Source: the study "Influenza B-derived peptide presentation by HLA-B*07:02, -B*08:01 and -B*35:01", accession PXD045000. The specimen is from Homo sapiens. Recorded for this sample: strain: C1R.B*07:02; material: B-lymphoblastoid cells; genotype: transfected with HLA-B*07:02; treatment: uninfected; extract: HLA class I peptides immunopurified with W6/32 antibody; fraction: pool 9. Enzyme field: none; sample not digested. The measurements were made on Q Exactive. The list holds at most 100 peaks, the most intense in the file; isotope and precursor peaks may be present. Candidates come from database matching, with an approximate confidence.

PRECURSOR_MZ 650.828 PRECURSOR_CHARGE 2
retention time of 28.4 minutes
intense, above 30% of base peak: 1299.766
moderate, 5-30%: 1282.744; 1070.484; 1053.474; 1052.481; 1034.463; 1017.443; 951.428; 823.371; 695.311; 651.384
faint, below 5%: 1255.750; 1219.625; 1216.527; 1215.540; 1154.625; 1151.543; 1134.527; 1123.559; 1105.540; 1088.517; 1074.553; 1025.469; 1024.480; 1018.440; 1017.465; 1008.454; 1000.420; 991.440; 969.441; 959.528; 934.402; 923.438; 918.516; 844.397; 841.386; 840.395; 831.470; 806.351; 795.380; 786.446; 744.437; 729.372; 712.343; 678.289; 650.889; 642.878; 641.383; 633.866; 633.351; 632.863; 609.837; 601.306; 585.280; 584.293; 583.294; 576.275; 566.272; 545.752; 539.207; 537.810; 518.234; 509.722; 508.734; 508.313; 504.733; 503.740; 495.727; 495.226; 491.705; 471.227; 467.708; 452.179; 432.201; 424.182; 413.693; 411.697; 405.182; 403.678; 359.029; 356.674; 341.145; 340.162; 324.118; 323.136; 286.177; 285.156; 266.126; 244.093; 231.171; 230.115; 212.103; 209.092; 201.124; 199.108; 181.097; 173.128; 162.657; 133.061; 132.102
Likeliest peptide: EPDQSRQQTVL (0.99)
Bond coverage: 8 of 10
Source protein: Centrosomal protein of 85 kDa-like (CEP85L, Q5SZL2)
Protein's organism: Homo sapiens
Measured neutral mass: 1299.641 Da
Residues the ladder does not order: E1-P2, R6-Q7
Explained peaks: 132.102 y1, 231.171 y2, 744.437 y6, 831.470 y7, 959.528 y8, 1074.553 y9, 841.386 b7, 969.441 b8, 1070.484 b9, 585.280 b10^2, 209.092 b2-H2O, 324.118 b3-H2O, 452.179 b4-H2O, 539.207 b5-H2O, 695.311 b6-H2O, 823.371 b7-H2O, 951.428 b8-H2O, 1052.481 b9-H2O, 1151.543 b10-H2O, 576.275 b10-H2O^2, 199.108 a2, 341.145 internal PDQ